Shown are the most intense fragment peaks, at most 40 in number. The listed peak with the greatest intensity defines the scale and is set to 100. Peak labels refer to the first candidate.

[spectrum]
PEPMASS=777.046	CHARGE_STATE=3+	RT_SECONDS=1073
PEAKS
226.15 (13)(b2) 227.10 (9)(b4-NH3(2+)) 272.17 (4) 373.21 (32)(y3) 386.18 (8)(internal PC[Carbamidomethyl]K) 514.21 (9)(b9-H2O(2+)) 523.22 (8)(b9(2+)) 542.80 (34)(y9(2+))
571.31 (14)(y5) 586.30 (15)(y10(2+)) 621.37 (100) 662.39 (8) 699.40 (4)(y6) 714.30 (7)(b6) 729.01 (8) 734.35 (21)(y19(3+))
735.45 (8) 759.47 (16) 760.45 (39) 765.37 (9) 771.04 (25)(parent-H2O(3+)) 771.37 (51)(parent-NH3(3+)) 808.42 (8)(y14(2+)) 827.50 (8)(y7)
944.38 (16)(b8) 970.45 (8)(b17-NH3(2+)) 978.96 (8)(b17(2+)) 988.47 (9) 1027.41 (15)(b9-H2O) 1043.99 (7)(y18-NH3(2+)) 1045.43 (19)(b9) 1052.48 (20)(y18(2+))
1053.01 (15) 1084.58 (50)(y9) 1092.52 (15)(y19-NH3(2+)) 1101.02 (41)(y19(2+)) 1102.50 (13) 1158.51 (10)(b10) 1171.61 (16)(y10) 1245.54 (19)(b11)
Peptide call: KPEDEDTETLSPC[Carbamidomethyl]KKPTPEK
Match probability: 0.99
PTMs: carbamidomethylation on C13
Chemical formula: C98H161N25O38S
Explained intensity: 69%
Source protein: Tetratricopeptide SHNi-TPR domain-containing protein (100121842, A0A7M7GFB5)
Protein positions: 420-439
Order taken from the database: E3-D6, T7-E8, P12-C13, P16-T17, P18-K20

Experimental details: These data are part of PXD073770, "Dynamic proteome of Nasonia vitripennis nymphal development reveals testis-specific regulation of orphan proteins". Species: Nasonia vitripennis. Proteolysis: trypsin. These spectra were measured on Q Exactive HF.